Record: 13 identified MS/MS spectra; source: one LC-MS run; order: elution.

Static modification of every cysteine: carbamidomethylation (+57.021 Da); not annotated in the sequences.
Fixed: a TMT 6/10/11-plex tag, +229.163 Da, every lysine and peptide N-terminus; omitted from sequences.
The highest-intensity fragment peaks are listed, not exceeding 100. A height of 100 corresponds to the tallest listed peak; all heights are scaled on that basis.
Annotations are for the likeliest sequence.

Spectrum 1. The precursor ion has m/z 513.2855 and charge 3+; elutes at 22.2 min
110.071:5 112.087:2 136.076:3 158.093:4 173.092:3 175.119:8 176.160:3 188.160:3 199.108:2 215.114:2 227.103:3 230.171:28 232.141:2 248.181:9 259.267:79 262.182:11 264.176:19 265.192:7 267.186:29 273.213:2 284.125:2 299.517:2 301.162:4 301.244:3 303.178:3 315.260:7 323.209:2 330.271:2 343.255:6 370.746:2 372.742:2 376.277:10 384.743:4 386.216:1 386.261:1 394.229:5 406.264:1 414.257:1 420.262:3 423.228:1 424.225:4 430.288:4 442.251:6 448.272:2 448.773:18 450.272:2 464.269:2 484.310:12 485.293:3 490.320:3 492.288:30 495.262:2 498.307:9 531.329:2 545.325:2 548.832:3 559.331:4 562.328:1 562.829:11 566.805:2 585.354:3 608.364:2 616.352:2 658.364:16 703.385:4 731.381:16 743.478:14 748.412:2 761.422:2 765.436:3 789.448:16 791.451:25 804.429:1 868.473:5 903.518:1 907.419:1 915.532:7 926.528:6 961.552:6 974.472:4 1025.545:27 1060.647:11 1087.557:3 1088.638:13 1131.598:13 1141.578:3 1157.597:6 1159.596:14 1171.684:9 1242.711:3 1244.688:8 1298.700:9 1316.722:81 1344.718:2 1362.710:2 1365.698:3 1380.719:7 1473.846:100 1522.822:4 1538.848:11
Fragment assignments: y1 = 175.119 | y2 = 232.141 | y3 = 303.178 | b1 = 343.255 | b2 = 430.288 | b3 = 559.331 | b4 = 616.352 | b5 = 731.381 | b6 = 1088.638 | y1-NH3 = 158.093 | y2-NH3 = 215.114 | y4-CH4SO = 386.216 | y5-CH4SO = 743.478 | y9-CH4SO = 1131.598 | b8-CH4SO = 1242.711 | a1 = 315.260 | a5 = 703.385 | a6 = 1060.647 | imm. R-NH3 = 112.087 | cleaved tag = 230.171
ID: ISEGDKM(+15.99)AGR (good, 90%)
Error: +0.7 ppm
Explained intensity: 17%
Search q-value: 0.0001

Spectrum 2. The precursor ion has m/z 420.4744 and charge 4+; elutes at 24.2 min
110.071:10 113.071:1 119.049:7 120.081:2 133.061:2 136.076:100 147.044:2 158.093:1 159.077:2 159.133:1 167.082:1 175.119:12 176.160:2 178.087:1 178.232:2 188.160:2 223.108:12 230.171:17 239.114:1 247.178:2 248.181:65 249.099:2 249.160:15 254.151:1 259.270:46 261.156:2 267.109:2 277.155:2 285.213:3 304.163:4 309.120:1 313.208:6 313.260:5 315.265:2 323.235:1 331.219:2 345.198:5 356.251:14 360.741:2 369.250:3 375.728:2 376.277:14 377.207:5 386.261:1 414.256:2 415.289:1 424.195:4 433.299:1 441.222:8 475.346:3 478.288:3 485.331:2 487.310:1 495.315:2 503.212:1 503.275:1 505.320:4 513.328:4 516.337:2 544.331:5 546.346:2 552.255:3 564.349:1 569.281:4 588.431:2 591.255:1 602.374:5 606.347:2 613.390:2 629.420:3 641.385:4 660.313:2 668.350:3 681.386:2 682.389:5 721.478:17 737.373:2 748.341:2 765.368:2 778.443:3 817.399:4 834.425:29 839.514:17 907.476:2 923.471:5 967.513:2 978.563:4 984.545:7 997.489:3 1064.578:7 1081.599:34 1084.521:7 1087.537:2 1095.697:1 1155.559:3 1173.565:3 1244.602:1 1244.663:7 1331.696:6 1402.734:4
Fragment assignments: y1 = 175.119 | y2 = 304.163 | y3 = 441.222 | y4 = 569.281 | y5 = 668.350 | y10 = 1173.565 | y1-NH3 = 158.093 | y3-NH3 = 424.195 | y4-NH3 = 552.255 | y6-H2O = 737.373 | y7-H2O = 834.425 | y8-H2O = 997.489 | y9-H2O = 1084.521 | y10-H2O = 1155.559 | imm. H = 110.071 | imm. Y = 136.076 | cleaved tag = 230.171
ID: YLASYPSVQHER (firm, 99%)
Error: +0.4 ppm
Explained intensity: 33%
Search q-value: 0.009

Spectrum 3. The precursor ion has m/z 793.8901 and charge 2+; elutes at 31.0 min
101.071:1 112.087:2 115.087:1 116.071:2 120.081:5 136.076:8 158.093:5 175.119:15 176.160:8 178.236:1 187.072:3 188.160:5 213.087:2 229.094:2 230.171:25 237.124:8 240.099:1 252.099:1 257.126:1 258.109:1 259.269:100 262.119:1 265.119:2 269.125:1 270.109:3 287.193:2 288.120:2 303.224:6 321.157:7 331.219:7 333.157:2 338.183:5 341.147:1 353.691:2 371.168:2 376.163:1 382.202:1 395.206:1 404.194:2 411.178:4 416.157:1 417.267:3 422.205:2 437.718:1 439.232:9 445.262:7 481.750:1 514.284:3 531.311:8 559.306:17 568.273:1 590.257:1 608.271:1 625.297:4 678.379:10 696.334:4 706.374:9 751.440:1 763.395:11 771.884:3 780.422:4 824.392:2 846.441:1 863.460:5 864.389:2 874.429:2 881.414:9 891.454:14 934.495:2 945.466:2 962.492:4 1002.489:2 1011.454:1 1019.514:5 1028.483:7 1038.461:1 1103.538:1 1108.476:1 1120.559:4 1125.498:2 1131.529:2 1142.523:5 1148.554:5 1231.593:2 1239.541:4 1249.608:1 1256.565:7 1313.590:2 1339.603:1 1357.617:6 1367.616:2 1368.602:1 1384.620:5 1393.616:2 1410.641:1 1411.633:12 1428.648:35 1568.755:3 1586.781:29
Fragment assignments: y1 = 175.119 | y2 = 338.183 | y3 = 439.232 | y4 = 568.273 | y5 = 625.297 | y6 = 696.334 | y7 = 824.392 | y8 = 881.414 | y9 = 1028.483 | y10 = 1142.523 | y11 = 1256.565 | b1 = 331.219 | b2 = 445.262 | b3 = 559.306 | b4 = 706.374 | b5 = 763.395 | b6 = 891.454 | b7 = 962.492 | b8 = 1019.514 | b9 = 1148.554 | b10 = 1249.608 | y1-NH3 = 158.093 | y2-NH3 = 321.157 | y3-NH3 = 422.205 | y5-NH3 = 608.271 | y8-NH3 = 864.389 | y9-NH3 = 1011.454 | y10-NH3 = 1125.498 | y11-NH3 = 1239.541 | b6-NH3 = 874.429 | b7-NH3 = 945.466 | b8-NH3 = 1002.489 | b9-NH3 = 1131.529 | b10-H2O = 1231.593 | a1 = 303.224 | a2 = 417.267 | a3 = 531.311 | a4 = 678.379 | a6 = 863.460 | a7 = 934.495 | a9 = 1120.559 | p = 1586.781 | int. AGE-H2O = 240.099 | int. GQA = 257.126 | int. AGE = 258.109 | int. GET-H2O = 270.109 | int. GET = 288.120 | int. FGQ = 333.157 | int. NNF = 376.163 | int. FGQA = 404.194 | imm. Q = 101.071 | imm. R-NH3 = 112.087 | imm. F = 120.081 | imm. Y = 136.076 | cleaved tag = 230.171
ID: TNNFGQAGETYR (firm, 99%)
Error: -2.0 ppm
Explained intensity: 55%
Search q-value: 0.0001

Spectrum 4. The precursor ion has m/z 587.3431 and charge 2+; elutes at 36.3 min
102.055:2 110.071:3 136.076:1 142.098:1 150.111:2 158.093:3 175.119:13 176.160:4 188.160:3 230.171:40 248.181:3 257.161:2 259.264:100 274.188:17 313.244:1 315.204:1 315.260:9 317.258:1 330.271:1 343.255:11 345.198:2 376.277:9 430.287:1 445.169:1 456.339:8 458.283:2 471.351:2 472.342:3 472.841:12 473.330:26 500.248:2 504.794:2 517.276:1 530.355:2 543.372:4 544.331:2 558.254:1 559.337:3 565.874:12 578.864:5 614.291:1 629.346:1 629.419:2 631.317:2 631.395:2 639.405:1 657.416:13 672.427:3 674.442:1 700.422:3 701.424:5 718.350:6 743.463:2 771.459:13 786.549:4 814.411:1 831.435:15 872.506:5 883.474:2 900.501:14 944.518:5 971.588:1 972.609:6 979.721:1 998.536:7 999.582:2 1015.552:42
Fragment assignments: y1 = 175.119 | y2 = 274.188 | y4 = 517.276 | y5 = 631.317 | y6 = 718.350 | y7 = 831.435 | b1 = 343.255 | b2 = 456.339 | b3 = 543.372 | b4 = 657.416 | b5 = 771.459 | b6 = 900.501 | y1-NH3 = 158.093 | y2-NH3 = 257.161 | y4-NH3 = 500.248 | y5-NH3 = 614.291 | y7-NH3 = 814.411 | b4-H2O = 639.405 | b6-NH3 = 883.474 | a1 = 315.260 | a4 = 629.419 | a5 = 743.463 | a6 = 872.506 | int. SNNE = 445.169 | imm. E = 102.055 | cleaved tag = 230.171
ID: ILSNNEVR (firm, 99%)
Error: +0.0 ppm
Explained intensity: 39%
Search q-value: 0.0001

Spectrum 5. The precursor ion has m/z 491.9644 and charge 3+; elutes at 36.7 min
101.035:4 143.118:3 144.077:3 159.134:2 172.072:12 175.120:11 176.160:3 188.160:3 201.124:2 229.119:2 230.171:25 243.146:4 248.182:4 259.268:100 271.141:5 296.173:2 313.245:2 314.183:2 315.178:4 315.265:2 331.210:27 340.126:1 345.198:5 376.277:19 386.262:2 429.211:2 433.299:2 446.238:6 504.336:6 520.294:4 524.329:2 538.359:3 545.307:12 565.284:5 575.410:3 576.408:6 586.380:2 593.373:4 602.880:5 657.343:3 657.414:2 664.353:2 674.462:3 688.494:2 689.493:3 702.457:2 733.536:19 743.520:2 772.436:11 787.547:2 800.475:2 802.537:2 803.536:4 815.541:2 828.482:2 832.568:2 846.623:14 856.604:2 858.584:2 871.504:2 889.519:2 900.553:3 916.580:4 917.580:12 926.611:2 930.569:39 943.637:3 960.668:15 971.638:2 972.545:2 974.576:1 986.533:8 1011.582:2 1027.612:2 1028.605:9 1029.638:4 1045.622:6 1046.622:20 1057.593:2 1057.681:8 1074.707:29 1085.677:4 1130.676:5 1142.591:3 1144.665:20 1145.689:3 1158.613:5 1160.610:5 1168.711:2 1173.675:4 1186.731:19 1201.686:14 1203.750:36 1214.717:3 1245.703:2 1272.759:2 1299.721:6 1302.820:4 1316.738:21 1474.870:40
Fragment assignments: y1 = 175.120 | y3 = 331.210 | y7 = 772.436 | b1 = 345.198 | b2 = 702.457 | b3 = 815.541 | b4 = 930.569 | b5 = 1029.638 | y3-NH3 = 314.183 | a2 = 674.462 | a3 = 787.547 | cleaved tag = 230.171
ID: DKLDVNGVR (good, 90%)
Error: -0.2 ppm
Explained intensity: 17%
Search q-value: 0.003

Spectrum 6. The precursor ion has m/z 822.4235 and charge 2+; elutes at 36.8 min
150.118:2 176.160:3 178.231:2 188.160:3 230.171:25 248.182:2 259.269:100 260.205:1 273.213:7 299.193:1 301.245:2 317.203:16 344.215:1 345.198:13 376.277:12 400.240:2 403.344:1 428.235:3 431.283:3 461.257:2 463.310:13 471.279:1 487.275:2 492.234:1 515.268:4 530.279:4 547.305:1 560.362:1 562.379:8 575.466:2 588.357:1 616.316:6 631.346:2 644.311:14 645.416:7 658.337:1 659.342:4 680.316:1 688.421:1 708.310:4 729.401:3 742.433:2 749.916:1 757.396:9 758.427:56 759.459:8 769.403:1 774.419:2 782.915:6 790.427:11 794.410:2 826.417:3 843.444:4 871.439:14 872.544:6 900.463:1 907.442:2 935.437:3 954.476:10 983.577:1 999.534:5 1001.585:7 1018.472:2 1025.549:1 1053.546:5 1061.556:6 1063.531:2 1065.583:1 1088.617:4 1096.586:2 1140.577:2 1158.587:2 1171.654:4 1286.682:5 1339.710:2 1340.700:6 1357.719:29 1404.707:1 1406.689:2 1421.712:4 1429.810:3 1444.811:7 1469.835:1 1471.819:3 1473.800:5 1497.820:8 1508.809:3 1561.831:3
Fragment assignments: y1 = 376.277 | y2 = 463.310 | y3 = 562.379 | y7 = 1065.583 | b1 = 345.198 | b2 = 492.234 | b4 = 708.310 | b6 = 935.437 | y4-CH4SO = 645.416 | y5-CH4SO = 759.459 | y6-CH4SO = 872.544 | y7-CH4SO = 1001.585 | y8-CH4SO = 1088.617 | b2-CH4SO = 428.235 | b3-CH4SO = 515.268 | b4-CH4SO = 644.311 | b5-CH4SO = 757.396 | b6-CH4SO = 871.439 | b7-CH4SO = 1018.472 | a1 = 317.203 | a4 = 680.316 | a6 = 907.442 | p-CH4SO++ = 790.427 | cleaved tag = 230.171
ID: DM(+15.99)SELNM(+15.99)VSK (good, 90%)
Error: +0.8 ppm
Explained intensity: 34%
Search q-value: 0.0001

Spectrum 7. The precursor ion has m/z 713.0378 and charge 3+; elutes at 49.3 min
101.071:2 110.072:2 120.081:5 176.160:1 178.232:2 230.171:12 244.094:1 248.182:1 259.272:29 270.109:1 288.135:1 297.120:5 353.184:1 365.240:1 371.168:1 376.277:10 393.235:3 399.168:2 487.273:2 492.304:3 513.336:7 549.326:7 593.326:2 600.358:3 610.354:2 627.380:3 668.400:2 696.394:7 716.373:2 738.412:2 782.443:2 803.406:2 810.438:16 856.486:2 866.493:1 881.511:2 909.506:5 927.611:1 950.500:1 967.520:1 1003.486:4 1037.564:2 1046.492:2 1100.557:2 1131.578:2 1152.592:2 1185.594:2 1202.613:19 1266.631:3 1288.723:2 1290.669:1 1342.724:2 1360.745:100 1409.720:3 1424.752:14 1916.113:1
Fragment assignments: y1 = 376.277 | y2 = 513.336 | y3 = 627.380 | y5 = 856.486 | y7 = 1100.557 | b1 = 393.235 | b2 = 492.304 | b3 = 549.326 | b4 = 696.394 | b5 = 810.438 | b6 = 909.506 | b7 = 1037.564 | b8 = 1152.592 | y3-NH3 = 610.354 | y4-NH3 = 738.412 | y6-H2O = 967.520 | a1 = 365.240 | a4 = 668.400 | a5 = 782.443 | a6 = 881.511 | imm. Q = 101.071 | imm. H = 110.072 | imm. F = 120.081 | cleaved tag = 230.171
ID: YVGFNVQDETQNHK (firm, 99%)
Error: -4.2 ppm
Explained intensity: 32%
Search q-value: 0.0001

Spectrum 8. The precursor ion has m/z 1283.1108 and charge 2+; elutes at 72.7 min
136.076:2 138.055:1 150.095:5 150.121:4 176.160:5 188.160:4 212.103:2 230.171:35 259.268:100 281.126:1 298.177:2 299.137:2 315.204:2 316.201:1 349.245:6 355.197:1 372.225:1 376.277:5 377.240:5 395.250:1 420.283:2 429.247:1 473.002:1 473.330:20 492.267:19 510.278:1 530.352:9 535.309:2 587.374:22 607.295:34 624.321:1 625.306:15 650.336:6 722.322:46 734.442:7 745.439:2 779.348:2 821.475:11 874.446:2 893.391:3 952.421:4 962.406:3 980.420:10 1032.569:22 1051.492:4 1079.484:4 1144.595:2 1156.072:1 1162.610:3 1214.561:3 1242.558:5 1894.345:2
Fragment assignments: y1 = 376.277 | y2 = 473.330 | y3 = 530.352 | y4 = 587.374 | y5 = 734.442 | y6 = 821.475 | y8 = 1032.569 | b1 = 377.240 | b2 = 492.267 | b3 = 607.295 | y9-NH3 = 1144.595 | b8-NH3 = 962.406 | a1 = 349.245 | int. GGP = 212.103 | int. PNS-H2O = 281.126 | int. PNS = 299.137 | imm. Y = 136.076 | cleaved tag = 230.171
ID: FDDNGGGSVYYEPNSFGGPK (good, 90%)
Error: -6.0 ppm
Explained intensity: 46%
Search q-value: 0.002

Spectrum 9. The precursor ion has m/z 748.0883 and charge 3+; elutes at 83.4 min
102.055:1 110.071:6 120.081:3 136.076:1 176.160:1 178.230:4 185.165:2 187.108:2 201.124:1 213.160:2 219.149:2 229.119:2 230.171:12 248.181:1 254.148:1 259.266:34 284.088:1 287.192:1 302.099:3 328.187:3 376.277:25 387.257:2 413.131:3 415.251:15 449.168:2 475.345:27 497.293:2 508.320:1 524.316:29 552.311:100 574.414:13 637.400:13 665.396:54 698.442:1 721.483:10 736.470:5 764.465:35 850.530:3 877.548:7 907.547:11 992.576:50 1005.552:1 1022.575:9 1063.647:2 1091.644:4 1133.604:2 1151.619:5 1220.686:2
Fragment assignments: y1 = 376.277 | y2 = 475.345 | y3 = 574.414 | y4 = 721.483 | y5 = 850.530 | y6 = 907.547 | y7 = 1022.575 | y8 = 1151.619 | b1 = 287.192 | b2 = 415.251 | b3 = 552.311 | b4 = 665.396 | b5 = 764.465 | b6 = 877.548 | b7 = 992.576 | b8 = 1091.644 | b9 = 1220.686 | y7-NH3 = 1005.552 | y8-H2O = 1133.604 | a2 = 387.257 | a3 = 524.316 | a4 = 637.400 | a5 = 736.470 | a8 = 1063.647 | int. IV-CO = 185.165 | int. LD-CO = 201.124 | int. IV = 213.160 | int. LD = 229.119 | int. EDG-H2O = 284.088 | int. EDG = 302.099 | int. VLD = 328.187 | int. DGEF = 449.168 | imm. E = 102.055 | imm. H = 110.071 | imm. F = 120.081 | cleaved tag = 230.171
ID: GQHIVLDVEDGEFVVK (firm, 99%)
Error: +0.9 ppm
Explained intensity: 90%
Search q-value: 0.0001

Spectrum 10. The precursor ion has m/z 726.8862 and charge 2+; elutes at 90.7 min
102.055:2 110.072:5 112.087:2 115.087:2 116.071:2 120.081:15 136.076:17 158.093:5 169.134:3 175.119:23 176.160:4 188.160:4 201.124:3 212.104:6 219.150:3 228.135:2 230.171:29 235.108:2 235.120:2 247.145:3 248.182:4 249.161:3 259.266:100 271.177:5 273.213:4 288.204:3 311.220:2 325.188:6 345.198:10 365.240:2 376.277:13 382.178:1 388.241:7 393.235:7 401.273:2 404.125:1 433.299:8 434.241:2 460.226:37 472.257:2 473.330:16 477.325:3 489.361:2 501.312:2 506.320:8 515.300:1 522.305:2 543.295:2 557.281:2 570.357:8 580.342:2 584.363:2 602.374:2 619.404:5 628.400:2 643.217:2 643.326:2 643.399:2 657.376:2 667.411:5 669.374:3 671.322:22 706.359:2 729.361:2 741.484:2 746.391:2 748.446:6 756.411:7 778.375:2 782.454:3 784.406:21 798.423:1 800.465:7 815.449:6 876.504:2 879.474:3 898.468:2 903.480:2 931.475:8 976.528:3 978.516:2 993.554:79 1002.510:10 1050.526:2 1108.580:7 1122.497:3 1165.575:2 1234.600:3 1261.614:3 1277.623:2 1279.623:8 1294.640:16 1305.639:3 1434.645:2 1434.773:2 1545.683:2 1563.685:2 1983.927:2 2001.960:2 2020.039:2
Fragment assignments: y1 = 175.119 | y2 = 288.204 | y4 = 522.305 | y5 = 669.374 | y6 = 782.454 | y8 = 993.554 | y9 = 1108.580 | b1 = 345.198 | b2 = 460.226 | b3 = 557.281 | b4 = 671.322 | b5 = 784.406 | b6 = 931.475 | b7 = 1002.510 | b8 = 1165.575 | y1-NH3 = 158.093 | y2-NH3 = 271.177 | y3-NH3 = 434.241 | y7-NH3 = 879.474 | y8-NH3 = 976.528 | a4 = 643.326 | a5 = 756.411 | a6 = 903.480 | int. PN = 212.104 | int. NI = 228.135 | int. AY = 235.108 | int. PNI = 325.188 | int. FAY = 382.178 | int. PNIF = 472.257 | int. PNIFA = 543.295 | int. PNIFAY = 706.359 | imm. R-NH3 = 112.087 | imm. F = 120.081 | imm. Y = 136.076 | cleaved tag = 230.171
ID: DDPNIFAYLR (firm, 99%)
Error: -2.3 ppm
Explained intensity: 51%
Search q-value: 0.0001

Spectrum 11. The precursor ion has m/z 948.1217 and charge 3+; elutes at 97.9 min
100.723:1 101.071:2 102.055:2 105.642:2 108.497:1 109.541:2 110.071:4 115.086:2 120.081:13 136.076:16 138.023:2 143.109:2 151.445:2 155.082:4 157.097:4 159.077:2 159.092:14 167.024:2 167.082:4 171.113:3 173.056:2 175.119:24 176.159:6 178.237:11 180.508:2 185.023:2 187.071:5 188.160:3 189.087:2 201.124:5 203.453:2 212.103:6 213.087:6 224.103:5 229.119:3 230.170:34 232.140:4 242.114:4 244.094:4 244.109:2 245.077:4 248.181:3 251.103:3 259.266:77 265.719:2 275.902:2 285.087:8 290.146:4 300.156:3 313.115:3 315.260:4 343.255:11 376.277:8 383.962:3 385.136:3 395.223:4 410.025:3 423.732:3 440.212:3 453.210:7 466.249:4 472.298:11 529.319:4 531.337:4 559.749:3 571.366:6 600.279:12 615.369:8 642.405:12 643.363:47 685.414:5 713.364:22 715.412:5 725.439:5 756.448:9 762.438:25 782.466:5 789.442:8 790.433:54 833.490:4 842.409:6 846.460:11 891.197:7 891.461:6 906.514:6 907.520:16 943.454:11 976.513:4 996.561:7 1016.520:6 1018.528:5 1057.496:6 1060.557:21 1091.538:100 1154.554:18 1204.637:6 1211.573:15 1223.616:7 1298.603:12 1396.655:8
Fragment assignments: y1 = 175.119 | y2 = 290.146 | y3 = 453.210 | y4 = 600.279 | y5 = 713.364 | y6 = 842.409 | y7 = 943.454 | y8 = 1057.496 | y9 = 1154.554 | y10 = 1211.573 | y11 = 1298.603 | b1 = 343.255 | b2 = 472.298 | b3 = 529.319 | b4 = 643.363 | b5 = 790.433 | b6 = 976.513 | b7 = 1091.538 | a1 = 315.260 | a4 = 615.369 | a5 = 762.438 | int. GP = 155.082 | int. EG-CO = 159.077 | int. IG = 171.113 | int. EG = 187.071 | int. DI-CO = 201.124 | int. PN = 212.103 | int. GPS-H2O = 224.103 | int. DI = 229.119 | int. GPS = 242.114 | int. GEG = 244.094 | int. IGE = 300.156 | imm. E = 102.055 | imm. F = 120.081 | imm. Y = 136.076 | imm. W = 159.092 | cleaved tag = 230.170
ID: LEGNFWDIGEGPSGPNTEIFYDR (firm, 99%)
Error: -0.6 ppm
Explained intensity: 59%
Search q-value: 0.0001

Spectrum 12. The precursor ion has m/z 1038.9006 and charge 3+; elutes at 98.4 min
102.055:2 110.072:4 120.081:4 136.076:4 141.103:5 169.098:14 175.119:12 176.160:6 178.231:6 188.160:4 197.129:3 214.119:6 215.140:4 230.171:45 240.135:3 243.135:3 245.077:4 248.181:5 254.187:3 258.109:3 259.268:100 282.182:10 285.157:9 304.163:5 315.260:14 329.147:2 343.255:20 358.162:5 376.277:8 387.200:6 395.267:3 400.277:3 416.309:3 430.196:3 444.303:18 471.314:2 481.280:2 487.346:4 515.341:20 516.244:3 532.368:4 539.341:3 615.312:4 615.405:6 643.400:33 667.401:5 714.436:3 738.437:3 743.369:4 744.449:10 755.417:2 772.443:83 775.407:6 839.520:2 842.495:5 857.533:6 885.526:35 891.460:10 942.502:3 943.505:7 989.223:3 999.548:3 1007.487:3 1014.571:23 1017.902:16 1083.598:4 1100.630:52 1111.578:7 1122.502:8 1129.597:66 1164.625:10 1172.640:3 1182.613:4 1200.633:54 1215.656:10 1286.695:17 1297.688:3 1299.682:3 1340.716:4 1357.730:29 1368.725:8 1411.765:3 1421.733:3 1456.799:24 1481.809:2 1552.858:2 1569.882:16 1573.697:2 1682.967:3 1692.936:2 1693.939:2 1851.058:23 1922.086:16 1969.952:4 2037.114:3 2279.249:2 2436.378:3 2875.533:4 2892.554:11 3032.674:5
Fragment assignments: y1 = 175.119 | y2 = 304.163 | y7 = 1164.625 | y10 = 1421.733 | b1 = 343.255 | b2 = 444.303 | b3 = 515.341 | b4 = 643.400 | b5 = 772.443 | b6 = 885.526 | b7 = 1014.571 | b8 = 1129.597 | b9 = 1200.633 | b10 = 1297.688 | b11 = 1368.725 | b12 = 1481.809 | b19 = 2436.378 | y3-CH4SO = 387.200 | y4-CH4SO = 516.244 | y5-CH4SO = 615.312 | y6-CH4SO = 743.369 | y7-CH4SO = 1100.630 | y8-CH4SO = 1215.656 | y9-CH4SO = 1286.695 | y10-CH4SO = 1357.730 | y11-CH4SO = 1456.799 | y12-CH4SO = 1569.882 | y13-CH4SO = 1682.967 | y15-CH4SO = 1851.058 | y16-CH4SO = 1922.086 | y17-CH4SO = 2037.114 | y19-CH4SO = 2279.249 | b5-NH3 = 755.417 | b8-H2O = 1111.578 | a1 = 315.260 | a2 = 416.309 | a3 = 487.346 | a4 = 615.405 | a5 = 744.449 | a6 = 857.533 | a9 = 1172.640 | int. AP-CO = 141.103 | int. AP = 169.098 | int. EI-CO = 215.140 | int. APA = 240.135 | int. EI = 243.135 | int. ED = 245.077 | int. QE = 258.109 | int. PAI = 282.182 | int. AQE = 329.147 | int. IED = 358.162 | int. PAII = 395.267 | int. TAQE = 430.196 | int. KQVE = 714.436 | imm. E = 102.055 | cleaved tag = 230.171
ID: LTAQEIEDAPAIIVAADKQVEM(+15.99)ER (firm, 99%)
Error: +3.7 ppm
Explained intensity: 72%
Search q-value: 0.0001

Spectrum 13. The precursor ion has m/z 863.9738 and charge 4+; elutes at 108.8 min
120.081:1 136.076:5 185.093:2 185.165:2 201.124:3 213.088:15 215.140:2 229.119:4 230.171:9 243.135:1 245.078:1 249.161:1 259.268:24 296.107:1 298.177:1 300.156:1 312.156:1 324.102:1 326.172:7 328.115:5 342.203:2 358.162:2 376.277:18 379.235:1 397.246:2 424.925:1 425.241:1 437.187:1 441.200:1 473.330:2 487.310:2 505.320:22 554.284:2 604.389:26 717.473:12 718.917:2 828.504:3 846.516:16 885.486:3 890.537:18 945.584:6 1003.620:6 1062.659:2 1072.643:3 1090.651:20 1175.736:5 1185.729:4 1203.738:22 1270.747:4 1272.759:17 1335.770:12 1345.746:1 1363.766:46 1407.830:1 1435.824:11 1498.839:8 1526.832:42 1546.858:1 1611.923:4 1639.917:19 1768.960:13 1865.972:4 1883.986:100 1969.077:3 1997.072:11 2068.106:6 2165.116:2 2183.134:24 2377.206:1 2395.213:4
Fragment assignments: y1 = 376.277 | y2 = 505.320 | y3 = 604.389 | y4 = 717.473 | y5 = 846.516 | y6 = 945.584 | y9 = 1270.747 | b4 = 890.537 | b5 = 1003.620 | b6 = 1090.651 | b7 = 1203.738 | b8 = 1363.766 | b9 = 1526.832 | b10 = 1639.917 | b11 = 1768.960 | b12 = 1883.986 | b13 = 1997.072 | b14 = 2068.106 | b15 = 2183.134 | b17 = 2395.213 | y2-H2O = 487.310 | y5-H2O = 828.504 | b6-H2O = 1072.643 | b7-H2O = 1185.729 | b8-H2O = 1345.746 | b12-H2O = 1865.972 | b15-H2O = 2165.116 | b17-H2O = 2377.206 | a6 = 1062.659 | a7 = 1175.736 | a8 = 1335.770 | a9 = 1498.839 | a10 = 1611.923 | a13 = 1969.077 | int. DP-CO = 185.093 | int. LS = 201.124 | int. DP = 213.088 | int. IE-CO = 215.140 | int. DL = 229.119 | int. IE = 243.135 | int. ED = 245.078 | int. CY-CO = 296.107 | int. DIA = 300.156 | int. CY = 324.102 | int. PDL = 326.172 | int. DPD = 328.115 | int. LVE = 342.203 | int. IED = 358.162 | int. PDLV = 425.241 | int. ICY = 437.187 | int. DPDL = 441.200 | int. PDLVE = 554.284 | imm. Y = 136.076 | cleaved tag = 230.171
ID: SKTDLSICYIEDIADPDLVEIVEK (firm, 99%)
Error: +1.3 ppm
Explained intensity: 89%
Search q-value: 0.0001

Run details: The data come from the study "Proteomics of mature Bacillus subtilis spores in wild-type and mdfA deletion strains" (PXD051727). The sample was obtained from Bacillus subtilis PY79. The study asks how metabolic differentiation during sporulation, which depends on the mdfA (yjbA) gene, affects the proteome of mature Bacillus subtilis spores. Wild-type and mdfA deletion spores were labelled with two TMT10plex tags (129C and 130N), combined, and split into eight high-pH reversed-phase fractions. Digestion protease: trypsin. The mass spectrometer used for acquisition was Orbitrap Fusion.